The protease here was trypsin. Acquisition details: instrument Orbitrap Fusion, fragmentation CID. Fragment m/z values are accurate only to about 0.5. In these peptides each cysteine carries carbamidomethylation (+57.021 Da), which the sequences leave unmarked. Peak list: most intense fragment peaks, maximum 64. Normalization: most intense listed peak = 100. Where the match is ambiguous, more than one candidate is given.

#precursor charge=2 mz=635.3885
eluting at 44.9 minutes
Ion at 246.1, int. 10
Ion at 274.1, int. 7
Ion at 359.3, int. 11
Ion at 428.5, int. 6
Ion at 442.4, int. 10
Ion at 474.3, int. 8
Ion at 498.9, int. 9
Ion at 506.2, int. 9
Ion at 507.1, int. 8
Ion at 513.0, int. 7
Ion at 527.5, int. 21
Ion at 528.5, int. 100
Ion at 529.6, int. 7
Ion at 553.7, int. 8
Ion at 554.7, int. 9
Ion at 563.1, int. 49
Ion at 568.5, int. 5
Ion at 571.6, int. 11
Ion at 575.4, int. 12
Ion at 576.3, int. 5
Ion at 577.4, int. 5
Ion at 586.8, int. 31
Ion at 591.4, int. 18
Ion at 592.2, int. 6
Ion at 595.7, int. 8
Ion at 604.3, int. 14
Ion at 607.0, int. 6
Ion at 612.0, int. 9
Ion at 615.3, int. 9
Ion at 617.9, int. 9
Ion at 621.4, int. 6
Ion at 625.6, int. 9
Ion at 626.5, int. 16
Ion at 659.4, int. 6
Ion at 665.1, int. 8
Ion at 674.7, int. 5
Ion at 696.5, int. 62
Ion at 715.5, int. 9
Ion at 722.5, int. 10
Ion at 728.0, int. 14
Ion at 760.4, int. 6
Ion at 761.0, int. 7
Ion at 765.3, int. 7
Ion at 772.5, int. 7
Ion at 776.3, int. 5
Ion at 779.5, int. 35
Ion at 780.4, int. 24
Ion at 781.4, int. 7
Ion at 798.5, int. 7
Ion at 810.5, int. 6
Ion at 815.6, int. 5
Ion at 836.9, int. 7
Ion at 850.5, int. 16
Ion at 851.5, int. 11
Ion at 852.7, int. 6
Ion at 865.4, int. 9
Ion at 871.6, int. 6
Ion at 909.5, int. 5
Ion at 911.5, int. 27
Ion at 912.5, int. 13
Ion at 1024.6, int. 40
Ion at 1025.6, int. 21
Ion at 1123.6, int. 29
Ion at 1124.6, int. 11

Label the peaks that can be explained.
ion	m/z
y_2 +VK	246.1
y_3 +L	359.3
y_7(2+)	428.5
y_9(2+) +AE	528.5
b_7	798.5
b_8 +L	911.5
b_9 +L	1024.6
b_10 +V	1123.6
precursor-H2O(2+)	626.5
b_8 M+1	912.5
b_9 M+1	1025.6
b_10 M+1	1124.6

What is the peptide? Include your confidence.
* VDAERNLLLVK [0.85]
* KVNLEVDLLAR [0.10]
Different peptides fit this precursor.